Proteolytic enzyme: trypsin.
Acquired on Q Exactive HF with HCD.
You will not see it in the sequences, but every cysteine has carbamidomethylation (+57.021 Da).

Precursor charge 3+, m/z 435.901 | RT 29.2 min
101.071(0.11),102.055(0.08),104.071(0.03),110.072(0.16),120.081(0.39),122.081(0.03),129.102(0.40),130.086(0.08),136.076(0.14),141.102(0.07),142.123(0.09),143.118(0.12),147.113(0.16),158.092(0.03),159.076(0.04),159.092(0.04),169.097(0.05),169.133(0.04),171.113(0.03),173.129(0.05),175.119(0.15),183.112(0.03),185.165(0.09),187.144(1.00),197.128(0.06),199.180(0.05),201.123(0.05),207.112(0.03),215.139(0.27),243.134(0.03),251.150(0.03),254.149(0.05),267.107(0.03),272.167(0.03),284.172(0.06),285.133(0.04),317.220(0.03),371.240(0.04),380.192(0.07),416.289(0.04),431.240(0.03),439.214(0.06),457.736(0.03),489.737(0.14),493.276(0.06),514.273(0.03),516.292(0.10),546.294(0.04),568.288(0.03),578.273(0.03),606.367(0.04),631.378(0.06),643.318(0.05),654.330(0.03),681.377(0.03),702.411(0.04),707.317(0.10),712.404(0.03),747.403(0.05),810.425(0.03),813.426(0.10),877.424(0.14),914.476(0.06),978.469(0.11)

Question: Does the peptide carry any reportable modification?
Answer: Yes, modified as follows: oxidation on M8.

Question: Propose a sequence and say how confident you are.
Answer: TIITGIEM(ox)FHK, secure

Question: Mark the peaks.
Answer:
147.11,y1
284.17,y2
431.24,y3
578.27,y4
707.32,y5
877.42,y7
439.21,y7 2+
978.47,y8
489.74,y8 2+
215.14,b2
129.10,y1-H2O
130.09,y1-NH3
514.27,y4-CH4SO
643.32,y5-CH4SO
813.43,y7-CH4SO
914.48,y8-CH4SO
457.74,y8-CH4SO 2+
197.13,b2-H2O
187.14,a2
143.12,int. GI-CO
159.08,int. TG
171.11,int. GI
243.13,int. IE
285.13,int. FH
102.06,imm(E)
110.07,imm(H)
120.08,imm(F)
Apparently also in the isolation window: EHLLLASQVGIK [z=3] - b2 267.11, y3 317.22, b3 380.19, y4 416.29, b4 493.28, y6 631.38, y7 702.41